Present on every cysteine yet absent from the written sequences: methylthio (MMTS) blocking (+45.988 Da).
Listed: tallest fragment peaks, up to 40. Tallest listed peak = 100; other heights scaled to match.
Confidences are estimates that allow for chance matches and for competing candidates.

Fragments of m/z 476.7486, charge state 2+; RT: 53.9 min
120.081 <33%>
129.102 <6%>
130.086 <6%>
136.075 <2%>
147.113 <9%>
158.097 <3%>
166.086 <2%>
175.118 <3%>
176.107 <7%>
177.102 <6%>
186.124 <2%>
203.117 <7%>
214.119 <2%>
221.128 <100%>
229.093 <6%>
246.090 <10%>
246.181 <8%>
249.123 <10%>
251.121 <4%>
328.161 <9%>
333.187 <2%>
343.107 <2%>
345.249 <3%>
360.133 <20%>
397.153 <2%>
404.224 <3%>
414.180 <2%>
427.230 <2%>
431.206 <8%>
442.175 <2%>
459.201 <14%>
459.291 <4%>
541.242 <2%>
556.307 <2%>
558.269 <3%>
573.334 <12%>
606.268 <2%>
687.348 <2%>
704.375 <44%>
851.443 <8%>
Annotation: y1 +K = 147.113, y2 +V = 246.181, y3 +V = 345.249, y4 +N = 459.291, y5 +N = 573.334, y6 +M = 704.375, y7 +F = 851.443, b2 +TF = 249.123, y1-H2O = 129.102, y1-NH3 = 130.086, y5-NH3 = 556.307, y6-NH3 = 687.348, a2 = 221.128, internal-NV-CO = 186.124, internal-NV = 214.119, internal-NN = 229.093, internal-MN = 246.090, internal-NNV = 328.161, internal-MNN = 360.133, internal-NNVV = 427.230, internal-MNNV = 459.201, F immonium = 120.081
Proposed sequence: TFMNNVVK 99%
Elemental formula: C42H69N11O12S; Calculated monoisotopic mass: 951.4848 Da; Mass error: -2.2 ppm; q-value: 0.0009; Residues the ladder does not order: none

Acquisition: The sample is from Marchantia polymorpha. The enzyme used for digestion was trypsin. Mass spectrometer: Orbitrap Exploris 480. Fragmentation method: HCD.